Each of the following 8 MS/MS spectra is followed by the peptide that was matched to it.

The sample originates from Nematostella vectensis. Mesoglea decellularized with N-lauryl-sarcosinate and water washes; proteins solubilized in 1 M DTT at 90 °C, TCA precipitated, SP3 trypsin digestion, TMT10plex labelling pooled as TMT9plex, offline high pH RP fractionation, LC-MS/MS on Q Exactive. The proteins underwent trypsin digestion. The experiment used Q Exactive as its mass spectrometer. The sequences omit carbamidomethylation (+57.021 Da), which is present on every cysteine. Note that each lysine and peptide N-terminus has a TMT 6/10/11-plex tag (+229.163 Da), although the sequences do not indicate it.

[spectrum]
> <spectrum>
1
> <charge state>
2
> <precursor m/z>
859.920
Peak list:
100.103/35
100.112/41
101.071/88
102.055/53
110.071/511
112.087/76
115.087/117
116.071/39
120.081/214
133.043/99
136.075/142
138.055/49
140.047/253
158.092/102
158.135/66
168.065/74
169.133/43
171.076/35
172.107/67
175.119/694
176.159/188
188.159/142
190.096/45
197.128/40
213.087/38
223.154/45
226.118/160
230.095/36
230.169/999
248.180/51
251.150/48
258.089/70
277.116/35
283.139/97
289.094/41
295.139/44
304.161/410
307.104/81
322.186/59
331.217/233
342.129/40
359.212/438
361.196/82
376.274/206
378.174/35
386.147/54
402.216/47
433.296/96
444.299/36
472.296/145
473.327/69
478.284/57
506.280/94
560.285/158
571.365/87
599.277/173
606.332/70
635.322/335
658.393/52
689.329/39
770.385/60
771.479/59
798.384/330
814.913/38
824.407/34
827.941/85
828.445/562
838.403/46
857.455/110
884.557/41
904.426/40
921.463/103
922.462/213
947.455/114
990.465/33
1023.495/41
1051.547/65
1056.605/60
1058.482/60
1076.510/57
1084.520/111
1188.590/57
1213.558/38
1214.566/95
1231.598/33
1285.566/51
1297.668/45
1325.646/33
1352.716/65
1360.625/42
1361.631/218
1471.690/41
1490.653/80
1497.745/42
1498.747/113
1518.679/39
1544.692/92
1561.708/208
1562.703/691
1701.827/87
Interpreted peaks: 175.119 -> y1 +R | 322.186 -> y2 +F | 824.407 -> y6 | 921.463 -> y7 +P | 1084.520 -> y8 +Y | 1213.558 -> y9 +E | 1360.625 -> y10 +F | 359.212 -> b1 +E | 506.280 -> b2 +F | 635.322 -> b3 +E | 798.384 -> b4 +Y | 1023.495 -> b6 +PQ | 158.092 -> y1-17 | 904.426 -> y7-17 | 331.217 -> a1 | 478.284 -> a2 | 770.385 -> a4 | 386.147 -> PQC internal | 101.071 -> Imm-Q | 102.055 -> Imm-E | 112.087 -> Imm-R-17 | 120.081 -> Imm-F | 133.043 -> Imm-C(cam) | 136.075 -> Imm-Y | 230.169 -> whole tag
Candidate peptides:
- EFEYPQCTIFR - 99%
Explained intensity: 37% | Cleavages seen: 8 of 10 | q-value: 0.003 | Source protein: MYND-type domain-containing protein (NEMVEDRAFT_v1g196111, A7RER7)

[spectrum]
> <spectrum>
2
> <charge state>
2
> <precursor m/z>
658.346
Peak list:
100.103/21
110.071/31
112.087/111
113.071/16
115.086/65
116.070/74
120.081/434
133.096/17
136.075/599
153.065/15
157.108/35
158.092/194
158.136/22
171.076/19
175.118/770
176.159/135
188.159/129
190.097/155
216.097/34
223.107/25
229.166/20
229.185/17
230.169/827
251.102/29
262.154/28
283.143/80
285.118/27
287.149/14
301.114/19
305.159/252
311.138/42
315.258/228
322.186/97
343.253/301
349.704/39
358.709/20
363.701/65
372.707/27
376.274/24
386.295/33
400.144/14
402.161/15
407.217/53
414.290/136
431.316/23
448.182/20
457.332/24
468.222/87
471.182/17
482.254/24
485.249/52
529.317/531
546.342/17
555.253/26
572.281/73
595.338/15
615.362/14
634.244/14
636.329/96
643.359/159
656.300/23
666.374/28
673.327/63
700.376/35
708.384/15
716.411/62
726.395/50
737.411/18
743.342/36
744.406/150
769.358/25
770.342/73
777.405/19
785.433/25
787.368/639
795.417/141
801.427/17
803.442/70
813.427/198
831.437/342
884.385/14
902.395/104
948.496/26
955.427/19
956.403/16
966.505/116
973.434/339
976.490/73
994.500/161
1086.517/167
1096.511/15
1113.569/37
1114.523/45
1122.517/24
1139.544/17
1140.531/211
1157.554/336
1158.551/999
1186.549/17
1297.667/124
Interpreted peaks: 175.118 -> y1 +R | 322.186 -> y2 +F | 485.249 -> y3 +Y | 572.281 -> y4 +S | 673.327 -> y5 +T | 787.368 -> y6 +N | 902.395 -> y7 +D | 973.434 -> y8 +A | 343.253 -> b1 +L | 414.290 -> b2 +A | 529.317 -> b3 +D | 643.359 -> b4 +N | 744.406 -> b5 +T | 831.437 -> b6 +S | 994.500 -> b7 +Y | 157.108 -> y1-18 | 158.092 -> y1-17 | 305.159 -> y2-17 | 468.222 -> y3-17 | 555.253 -> y4-17 | 656.300 -> y5-17 | 769.358 -> y6-18 | 770.342 -> y6-17 | 884.385 -> y7-18 | 955.427 -> y8-18 | 956.403 -> y8-17 | 726.395 -> b5-18 | 813.427 -> b6-18 | 976.490 -> b7-18 | 315.258 -> a1 | 386.295 -> a2 | 615.362 -> a4 | 716.411 -> a5 | 803.442 -> a6 | 966.505 -> a7 | 216.097 -> NT internal | 223.107 -> SY-28 internal | 251.102 -> SY internal | 283.143 -> YF-28 internal | 301.114 -> ADN internal | 311.138 -> YF internal | 402.161 -> ADNT internal | 112.087 -> Imm-R-17 | 120.081 -> Imm-F | 136.075 -> Imm-Y | 230.169 -> whole tag
Candidate peptides:
- LADNTSYFR - 99%
Explained intensity: 68% | Cleavages seen: 8 of 8 | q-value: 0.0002 | Source protein: Aminotransferase class I/classII large domain-containing protein (NEMVEDRAFT_v1g113623, A7SCT4)

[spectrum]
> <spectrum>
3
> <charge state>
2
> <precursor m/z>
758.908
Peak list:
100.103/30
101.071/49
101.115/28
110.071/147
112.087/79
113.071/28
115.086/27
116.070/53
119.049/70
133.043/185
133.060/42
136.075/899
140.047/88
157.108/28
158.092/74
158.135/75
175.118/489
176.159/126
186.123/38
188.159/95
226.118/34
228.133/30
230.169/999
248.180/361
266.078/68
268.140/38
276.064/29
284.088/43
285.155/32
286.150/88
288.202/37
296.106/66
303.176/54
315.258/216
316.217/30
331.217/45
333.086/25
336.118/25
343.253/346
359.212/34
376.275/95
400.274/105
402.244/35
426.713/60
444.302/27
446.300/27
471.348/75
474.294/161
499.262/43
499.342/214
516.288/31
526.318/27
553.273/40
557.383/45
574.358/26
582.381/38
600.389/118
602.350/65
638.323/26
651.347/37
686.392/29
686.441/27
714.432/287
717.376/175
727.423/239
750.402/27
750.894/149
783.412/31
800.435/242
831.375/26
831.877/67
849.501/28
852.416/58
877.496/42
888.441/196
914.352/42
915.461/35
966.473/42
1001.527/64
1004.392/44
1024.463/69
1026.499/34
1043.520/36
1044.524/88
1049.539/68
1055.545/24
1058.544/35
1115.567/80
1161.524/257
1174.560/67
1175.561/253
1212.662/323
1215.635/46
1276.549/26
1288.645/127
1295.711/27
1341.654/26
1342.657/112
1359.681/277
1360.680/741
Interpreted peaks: 175.118 -> y1 +R | 303.176 -> y2 +Q | 402.244 -> y3 +V | 516.288 -> y4 +N | 686.392 -> y6 +GL | 800.435 -> y7 +N | 915.461 -> y8 +D | 1043.520 -> y9 +Q | 1174.560 -> y10 +M | 343.253 -> b1 +L | 474.294 -> b2 +M | 602.350 -> b3 +Q | 717.376 -> b4 +D | 888.441 -> b6 +NG | 1001.527 -> b7 +L | 1115.567 -> b8 +N | 157.108 -> y1-18 | 158.092 -> y1-17 | 286.150 -> y2-17 | 499.262 -> y4-17 | 783.412 -> y7-17 | 1026.499 -> y9-17 | 315.258 -> a1 | 446.300 -> a2 | 574.358 -> a3 | 285.155 -> NGL internal | 101.071 -> Imm-Q | 112.087 -> Imm-R-17 | 230.169 -> whole tag
Candidate peptides:
- LMQDNGLNVQR - 99%
Explained intensity: 34% | Cleavages seen: 10 of 10 | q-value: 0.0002 | Source protein: Succinate--CoA ligase [GDP-forming] subunit beta, mitochondrial (NEMVEDRAFT_v1g163681, A7RX31)

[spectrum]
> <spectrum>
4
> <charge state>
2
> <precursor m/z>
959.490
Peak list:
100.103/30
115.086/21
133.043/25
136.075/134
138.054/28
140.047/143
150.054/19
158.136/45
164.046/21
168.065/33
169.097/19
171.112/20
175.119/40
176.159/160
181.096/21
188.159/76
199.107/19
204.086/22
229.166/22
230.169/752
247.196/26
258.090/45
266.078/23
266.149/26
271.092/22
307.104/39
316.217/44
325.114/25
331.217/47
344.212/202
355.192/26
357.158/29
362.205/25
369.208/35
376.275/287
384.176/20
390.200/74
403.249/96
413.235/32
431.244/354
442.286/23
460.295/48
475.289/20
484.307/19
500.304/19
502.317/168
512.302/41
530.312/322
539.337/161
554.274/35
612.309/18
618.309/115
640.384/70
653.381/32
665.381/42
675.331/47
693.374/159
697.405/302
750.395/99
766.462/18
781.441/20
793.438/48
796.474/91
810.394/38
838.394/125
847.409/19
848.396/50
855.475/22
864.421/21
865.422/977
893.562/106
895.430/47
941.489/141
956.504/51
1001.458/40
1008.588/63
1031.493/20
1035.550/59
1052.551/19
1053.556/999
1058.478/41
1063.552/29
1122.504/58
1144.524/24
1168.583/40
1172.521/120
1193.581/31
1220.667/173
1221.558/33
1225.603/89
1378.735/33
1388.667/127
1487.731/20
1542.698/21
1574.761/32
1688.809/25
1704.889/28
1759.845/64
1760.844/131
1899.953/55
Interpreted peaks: 376.275 -> y1 +K | 539.337 -> y2 +Y | 640.384 -> y3 +T | 697.405 -> y4 +G | 796.474 -> y5 +V | 956.504 -> y6 +C | 1053.556 -> y7 +P | 1168.583 -> y8 +D | 1225.603 -> y9 +G | 1388.667 -> y10 +Y | 1487.731 -> y11 +V | 1574.761 -> y12 +S | 344.212 -> b1 +N | 431.244 -> b2 +S | 530.312 -> b3 +V | 693.374 -> b4 +Y | 750.395 -> b5 +G | 865.422 -> b6 +D | 1122.504 -> b8 +PC | 1542.698 -> b12 | 1035.550 -> y7-18 | 413.235 -> b2-18 | 512.302 -> b3-18 | 847.409 -> b6-18 | 848.396 -> b6-17 | 316.217 -> a1 | 403.249 -> a2 | 502.317 -> a3 | 665.381 -> a4 | 258.090 -> PC internal | 357.158 -> PCV internal | 133.043 -> Imm-C(cam) | 136.075 -> Imm-Y | 230.169 -> whole tag
Candidate peptides:
- NSVYGDPCVGTYK - 99%
Explained intensity: 67% | Cleavages seen: 12 of 12 | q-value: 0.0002 | Source protein: SUEL-type lectin domain-containing protein (NEMVEDRAFT_v1g174671, A7SV21)

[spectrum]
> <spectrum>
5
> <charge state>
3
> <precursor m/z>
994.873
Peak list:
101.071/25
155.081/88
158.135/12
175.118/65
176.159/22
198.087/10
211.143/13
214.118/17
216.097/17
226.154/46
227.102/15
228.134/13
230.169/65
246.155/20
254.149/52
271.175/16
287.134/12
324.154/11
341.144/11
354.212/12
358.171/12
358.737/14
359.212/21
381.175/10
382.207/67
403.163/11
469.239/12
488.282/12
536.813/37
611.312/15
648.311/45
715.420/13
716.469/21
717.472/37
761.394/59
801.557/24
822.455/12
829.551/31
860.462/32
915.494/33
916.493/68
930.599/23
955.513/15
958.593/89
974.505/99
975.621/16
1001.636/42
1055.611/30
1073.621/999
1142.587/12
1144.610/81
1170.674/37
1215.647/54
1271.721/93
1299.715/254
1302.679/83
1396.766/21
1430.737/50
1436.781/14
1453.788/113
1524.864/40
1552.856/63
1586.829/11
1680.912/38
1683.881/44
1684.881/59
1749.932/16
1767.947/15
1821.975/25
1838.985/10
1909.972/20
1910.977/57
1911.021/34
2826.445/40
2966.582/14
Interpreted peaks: 175.118 -> y1 +R | 246.155 -> y2 +A | 488.282 -> y4 +EL | 648.311 -> y5 +C | 761.394 -> y6 +I | 860.462 -> y7 +V | 974.505 -> y8 +N | 1144.610 -> y10 +AV | 1215.647 -> y11 +A | 1302.679 -> y12 +S | 1430.737 -> y13 +Q | 1586.829 -> y15 +GV | 1683.881 -> y16 +P | 1909.972 -> y18 +PE | 359.212 -> b1 +E | 716.469 -> b2 +K | 358.737 -> b2^2 | 829.551 -> b3 +L | 958.593 -> b4 +E | 1073.621 -> b5 +D | 1170.674 -> b6 +P | 1299.715 -> b7 +E | 1396.766 -> b8 +P | 1453.788 -> b9 +G | 1552.856 -> b10 +V | 1680.912 -> b11 +Q | 1767.947 -> b12 +S | 1838.985 -> b13 +A | 955.513 -> b14^2 +A | 1055.611 -> b5-18 | 1749.932 -> b12-18 | 801.557 -> a3 | 930.599 -> a4 | 1271.721 -> a7 | 1524.864 -> a10 | 155.081 -> PG internal | 198.087 -> QS-18 internal | 214.118 -> VN internal | 216.097 -> QS internal | 227.102 -> PE internal | 228.134 -> VQ internal | 254.149 -> PGV internal | 287.134 -> QSA internal | 324.154 -> PEP internal | 358.171 -> QSAA internal | 381.175 -> PEPG internal | 382.207 -> PGVQ internal | 403.163 -> ICE internal | 469.239 -> PGVQS internal | 715.420 -> KLED internal | 101.071 -> Imm-Q | 230.169 -> whole tag | 1684.881 -> y16 iso1
Candidate peptides:
- EKLEDPEPGVQSAAVNVICELAR - 99%
Explained intensity: 84% | Cleavages seen: 21 of 22 | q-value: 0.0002 | Source protein: AP-3 complex subunit delta (NEMVEDRAFT_v1g114271, A7SDJ0)

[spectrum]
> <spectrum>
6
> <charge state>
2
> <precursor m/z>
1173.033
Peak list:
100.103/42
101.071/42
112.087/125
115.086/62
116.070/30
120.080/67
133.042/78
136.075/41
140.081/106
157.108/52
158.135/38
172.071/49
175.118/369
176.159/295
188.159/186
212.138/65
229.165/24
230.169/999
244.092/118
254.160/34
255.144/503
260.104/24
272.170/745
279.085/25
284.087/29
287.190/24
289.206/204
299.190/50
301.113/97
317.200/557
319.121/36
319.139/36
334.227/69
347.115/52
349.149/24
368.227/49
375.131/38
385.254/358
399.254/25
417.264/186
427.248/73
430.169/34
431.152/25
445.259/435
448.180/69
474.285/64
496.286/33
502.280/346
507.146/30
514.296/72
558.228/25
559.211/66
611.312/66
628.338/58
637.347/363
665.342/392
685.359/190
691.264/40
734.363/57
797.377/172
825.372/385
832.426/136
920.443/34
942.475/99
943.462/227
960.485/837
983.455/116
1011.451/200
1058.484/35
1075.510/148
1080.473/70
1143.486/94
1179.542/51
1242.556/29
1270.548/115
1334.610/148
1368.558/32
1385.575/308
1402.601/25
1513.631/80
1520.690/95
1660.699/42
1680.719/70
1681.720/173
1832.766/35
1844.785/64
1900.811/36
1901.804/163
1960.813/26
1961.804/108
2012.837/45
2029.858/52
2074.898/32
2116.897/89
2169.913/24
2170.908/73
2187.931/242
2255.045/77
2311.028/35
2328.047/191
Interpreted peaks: 175.118 -> y1 +R | 272.170 -> y2 +P | 385.254 -> y3 +I | 514.296 -> y4 +E | 628.338 -> y5 +N | 685.359 -> y6 +G | 832.426 -> y7 +F | 960.485 -> y8 +Q | 1075.510 -> y9 +D | 1334.610 -> y11 +CV | 1520.690 -> y12 +W | 1680.719 -> y13 +C | 1900.811 -> y15 +GY | 317.200 -> b1 +S | 445.259 -> b2 +Q | 502.280 -> b3 +G | 665.342 -> b4 +Y | 825.372 -> b5 +C | 1011.451 -> b6 +W | 1270.548 -> b8 +CV | 1385.575 -> b9 +D | 1513.631 -> b10 +Q | 1660.699 -> b11 +F | 1960.813 -> b14 +GNE | 157.108 -> y1-18 | 254.160 -> y2-18 | 255.144 -> y2-17 | 368.227 -> y3-17 | 496.286 -> y4-18 | 611.312 -> y5-17 | 942.475 -> y8-18 | 943.462 -> y8-17 | 1058.484 -> y9-17 | 427.248 -> b2-18 | 1368.558 -> b9-17 | 289.206 -> a1 | 417.264 -> a2 | 474.285 -> a3 | 637.347 -> a4 | 797.377 -> a5 | 983.455 -> a6 | 1242.556 -> a8 | 172.071 -> GN internal | 244.092 -> DQ internal | 260.104 -> CV internal | 301.113 -> GNE internal | 319.121 -> CW-28 internal | 319.139 -> FGN internal | 347.115 -> CW internal | 349.149 -> QGY internal | 375.131 -> CVD internal | 448.180 -> DQFG internal | 507.146 -> CWC internal | 101.071 -> Imm-Q | 112.087 -> Imm-R-17 | 120.080 -> Imm-F | 133.042 -> Imm-C(cam) | 136.075 -> Imm-Y | 230.169 -> whole tag
Candidate peptides:
- SQGYCWCVDQFGNEIPR - 99%
Explained intensity: 78% | Cleavages seen: 15 of 16 | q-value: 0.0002 | Source protein: Thyroglobulin type-1 domain-containing protein (NEMVEDRAFT_v1g107566, A7S7C0)

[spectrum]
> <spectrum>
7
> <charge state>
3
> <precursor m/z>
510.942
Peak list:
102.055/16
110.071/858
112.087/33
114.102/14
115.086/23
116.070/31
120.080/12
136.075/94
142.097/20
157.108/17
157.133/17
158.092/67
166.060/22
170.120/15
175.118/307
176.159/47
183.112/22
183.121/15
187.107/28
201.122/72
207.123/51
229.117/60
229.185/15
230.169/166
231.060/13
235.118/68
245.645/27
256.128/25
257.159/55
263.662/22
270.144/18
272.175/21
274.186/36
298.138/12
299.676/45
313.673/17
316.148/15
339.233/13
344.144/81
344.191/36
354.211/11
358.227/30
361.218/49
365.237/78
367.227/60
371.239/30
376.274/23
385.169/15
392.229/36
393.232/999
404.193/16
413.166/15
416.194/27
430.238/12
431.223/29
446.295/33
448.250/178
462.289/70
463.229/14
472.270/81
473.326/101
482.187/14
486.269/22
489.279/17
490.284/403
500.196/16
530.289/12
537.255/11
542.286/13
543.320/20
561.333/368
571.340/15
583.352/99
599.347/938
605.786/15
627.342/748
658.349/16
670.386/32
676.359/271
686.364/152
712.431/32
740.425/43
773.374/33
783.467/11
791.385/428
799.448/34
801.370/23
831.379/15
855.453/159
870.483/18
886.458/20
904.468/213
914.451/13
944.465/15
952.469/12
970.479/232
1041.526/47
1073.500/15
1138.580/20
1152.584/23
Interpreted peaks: 175.118 -> y1 +R | 274.186 -> y2 +V | 361.218 -> y3 +S | 448.250 -> y4 +S | 561.333 -> y5 +L | 676.359 -> y6 +D | 791.385 -> y7 +D | 904.468 -> y8 +L | 1041.526 -> y9 +H | 1138.580 -> y10 +P | 393.232 -> b1 +Y | 490.284 -> b2 +P | 627.342 -> b3 +H | 740.425 -> b4 +L | 855.453 -> b5 +D | 970.479 -> b6 +D | 542.286 -> b7^2 +L | 157.108 -> y1-18 | 158.092 -> y1-17 | 257.159 -> y2-17 | 344.191 -> y3-17 | 430.238 -> y4-18 | 431.223 -> y4-17 | 543.320 -> y5-18 | 658.349 -> y6-18 | 773.374 -> y7-18 | 886.458 -> y8-18 | 472.270 -> b2-18 | 952.469 -> b6-18 | 1152.584 -> b8-18 | 365.237 -> a1 | 462.289 -> a2 | 599.347 -> a3 | 712.431 -> a4 | 183.112 -> LS-18 internal | 187.107 -> SV internal | 201.122 -> LS internal | 207.123 -> PH-28 internal | 229.117 -> LD internal | 231.060 -> DD internal | 235.118 -> PH internal | 298.138 -> DLS-18 internal | 316.148 -> DLS internal | 344.144 -> LDD internal | 463.229 -> PHLD internal | 110.071 -> Imm-H | 112.087 -> Imm-R-17 | 136.075 -> Imm-Y | 230.169 -> whole tag
Candidate peptides:
- YPHLDDLSSVR - 99%
Explained intensity: 85% | Cleavages seen: 10 of 10 | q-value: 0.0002 | Source protein: Fibronectin type-III domain-containing protein (NEMVEDRAFT_v1g242265, A7S1W3)

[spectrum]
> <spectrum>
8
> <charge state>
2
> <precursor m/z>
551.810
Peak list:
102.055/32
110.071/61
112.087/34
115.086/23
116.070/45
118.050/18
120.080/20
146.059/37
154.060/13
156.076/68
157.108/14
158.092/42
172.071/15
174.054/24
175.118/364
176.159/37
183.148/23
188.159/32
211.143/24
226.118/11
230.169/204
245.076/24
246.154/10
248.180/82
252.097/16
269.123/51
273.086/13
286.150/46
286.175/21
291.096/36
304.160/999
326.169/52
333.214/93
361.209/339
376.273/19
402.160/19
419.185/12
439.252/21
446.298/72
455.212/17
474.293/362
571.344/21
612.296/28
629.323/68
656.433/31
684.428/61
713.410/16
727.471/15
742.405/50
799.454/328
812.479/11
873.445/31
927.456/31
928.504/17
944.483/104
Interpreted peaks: 175.118 -> y1 +R | 304.160 -> y2 +E | 419.185 -> y3 +D | 629.323 -> y5 +PL | 742.405 -> y6 +L | 361.209 -> b1 +M | 474.293 -> b2 +L | 571.344 -> b3 +P | 684.428 -> b4 +L | 799.454 -> b5 +D | 928.504 -> b6 +E | 157.108 -> y1-18 | 158.092 -> y1-17 | 286.150 -> y2-18 | 402.160 -> y3-17 | 612.296 -> y5-17 | 333.214 -> a1 | 446.298 -> a2 | 656.433 -> a4 | 183.148 -> LP-28 internal | 211.143 -> LP internal | 245.076 -> DE internal | 326.169 -> PLD internal | 439.252 -> LPLD internal | 455.212 -> PLDE internal | 102.055 -> Imm-E | 112.087 -> Imm-R-17 | 230.169 -> whole tag
Candidate peptides:
- MLPLDER - 99%
Explained intensity: 80% | Cleavages seen: 6 of 6 | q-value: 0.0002 | Source protein: Transcription elongation regulator 1 (NEMVEDRAFT_v1g183813, A7RZN2)